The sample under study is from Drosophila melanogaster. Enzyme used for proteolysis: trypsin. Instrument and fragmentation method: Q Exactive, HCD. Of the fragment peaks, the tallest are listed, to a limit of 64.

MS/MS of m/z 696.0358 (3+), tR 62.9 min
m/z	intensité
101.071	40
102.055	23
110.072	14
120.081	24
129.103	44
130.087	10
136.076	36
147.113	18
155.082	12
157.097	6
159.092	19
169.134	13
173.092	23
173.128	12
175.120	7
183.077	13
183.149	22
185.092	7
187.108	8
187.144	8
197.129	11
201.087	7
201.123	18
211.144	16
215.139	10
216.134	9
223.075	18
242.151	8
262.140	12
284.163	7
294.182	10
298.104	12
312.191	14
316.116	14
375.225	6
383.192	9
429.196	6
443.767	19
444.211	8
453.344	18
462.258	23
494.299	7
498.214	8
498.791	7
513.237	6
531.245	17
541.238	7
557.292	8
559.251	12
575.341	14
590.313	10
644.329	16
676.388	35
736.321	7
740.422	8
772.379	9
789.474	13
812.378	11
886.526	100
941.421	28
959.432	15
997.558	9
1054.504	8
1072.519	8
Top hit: EADLSKGEELQPLTLSLDK [firm]
Molecular formula: C90H152N22O34 | Precursor error: +0.7 ppm | Bonds covered: 14 of 18 | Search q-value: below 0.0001 | From protein: RNA cytidine acetyltransferase (l(1)G0020, Q9W3C1) | Taxon: Drosophila melanogaster | Precursor neutral mass: 2085.086 Da | Order not shown by the fragments: E1-A2, S5-K6, G7-E9
Marked peaks:
101.071 Imm-Q
102.055 a1
129.103 y1-H2O
130.087 y1-NH3
147.113 y1
173.092 a2
173.128 int. LS-CO
183.077 b2-H2O
183.149 int. PL-CO
187.144 int. LT-CO
197.129 int. LT-H2O
201.087 b2
201.123 int. LS
211.144 int. PL
215.139 int. LT
216.134 int. SK
242.151 int. LQ
262.140 y2
294.182 int. PLT-H2O
298.104 b3-H2O
312.191 int. PLT
316.116 b3
375.225 y3
429.196 b4
443.767 y8 2+
444.211 int. KGEE
462.258 y4
498.791 y9-H2O 2+
575.341 y5
644.329 b6
676.388 y6
789.474 y7
812.378 b8-H2O
886.526 y8
941.421 b9-H2O
959.432 b9
997.558 y9-NH3
1054.504 b10-H2O
1072.519 b10